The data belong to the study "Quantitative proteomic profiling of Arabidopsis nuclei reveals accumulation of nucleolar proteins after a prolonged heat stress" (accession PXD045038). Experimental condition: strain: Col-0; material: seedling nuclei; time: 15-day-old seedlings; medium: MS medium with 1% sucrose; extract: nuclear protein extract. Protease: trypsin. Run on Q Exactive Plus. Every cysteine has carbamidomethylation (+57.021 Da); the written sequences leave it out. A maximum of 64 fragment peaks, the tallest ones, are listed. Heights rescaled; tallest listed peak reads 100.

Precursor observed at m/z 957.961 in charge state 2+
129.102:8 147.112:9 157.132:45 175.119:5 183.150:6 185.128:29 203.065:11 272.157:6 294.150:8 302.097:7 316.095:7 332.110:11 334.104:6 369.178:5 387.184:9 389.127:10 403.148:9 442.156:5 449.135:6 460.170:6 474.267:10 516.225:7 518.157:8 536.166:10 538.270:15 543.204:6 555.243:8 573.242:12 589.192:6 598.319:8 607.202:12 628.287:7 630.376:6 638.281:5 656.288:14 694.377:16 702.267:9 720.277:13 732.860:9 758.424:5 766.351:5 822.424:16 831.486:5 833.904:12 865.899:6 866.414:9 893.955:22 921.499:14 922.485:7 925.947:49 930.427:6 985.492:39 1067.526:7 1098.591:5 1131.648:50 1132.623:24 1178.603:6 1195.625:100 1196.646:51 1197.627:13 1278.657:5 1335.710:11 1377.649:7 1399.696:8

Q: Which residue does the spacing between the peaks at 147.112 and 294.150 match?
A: They sit 147.038 apart, and that matches methionine (M) with oxidation (residue mass 147.035).

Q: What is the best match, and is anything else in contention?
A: AISDEGM[Oxidation]PIYQRPFM[Oxidation]K
Confidence: 0.99

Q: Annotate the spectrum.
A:
ion	m/z
y9+	1195.625
a2+	157.132
y7+	985.492
b2+	185.128
y6+	822.424
y5+	694.377
y4+	538.270
y7-CH4SO+	921.499
b7-CH4SO+	656.288
b7+	720.277
b6+	573.242
y14-CH4SO++	833.904
int SDE	332.110
int SD	203.065
int SDEG	389.127
y1+	147.112
b4+	387.184
b7-H2O+	702.267
b6-H2O+	555.243
y1-H2O+	129.102
y9++	598.319
y11+	1399.696
y2+	294.150
int DEG	302.097
b5+	516.225
b12+	1377.649
b3+	272.157
y5-CH4SO+	630.376
y9-NH3+	1178.603
int DEGM[Oxidation]	449.135
y14++	865.899
b9+	930.427
y8+	1098.591
y10-CH4SO+	1278.657
b4-H2O+	369.178

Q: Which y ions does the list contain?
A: y1, y2, y4, y5, y6, y7, y8, y9, y11 and y14.

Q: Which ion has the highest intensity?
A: m/z 1195.625 corresponds to y9+, i.e. the last 9 residues (PIYQRPFMK), charge 1+.

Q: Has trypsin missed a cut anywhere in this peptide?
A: Missed sites: 0.